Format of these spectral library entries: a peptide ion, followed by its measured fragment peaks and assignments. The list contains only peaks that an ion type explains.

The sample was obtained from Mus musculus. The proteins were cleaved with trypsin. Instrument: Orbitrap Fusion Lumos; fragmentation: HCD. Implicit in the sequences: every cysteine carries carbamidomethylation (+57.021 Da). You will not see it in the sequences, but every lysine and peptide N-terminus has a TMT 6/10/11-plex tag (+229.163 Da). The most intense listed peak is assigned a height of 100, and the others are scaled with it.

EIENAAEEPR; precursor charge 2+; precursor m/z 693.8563
[
158.092;6 = y1-17
175.119;18 = y1
230.170;22 = tag ion
255.145;31 = y2-17
272.172;100 = y2
331.218;14 = a1
359.213;29 = b1
401.215;8 = y3
444.302;5 = a2
472.297;10 = b2
601.340;18 = b3
672.331;6 = y6
684.852;7 = precursor-18^2
685.344;4 = precursor-17^2
687.388;5 = a4
715.382;31 = b4
758.425;9 = a5
769.348;5 = y7-17
786.373;15 = y7
786.421;35 = b5
829.464;5 = a6
857.457;33 = b6
915.417;15 = y8
958.503;10 = a7
969.472;6 = b7-17
986.500;44 = b7
1028.501;27 = y9
1087.546;7 = a8
1115.542;35 = b8
]
How sure: 99%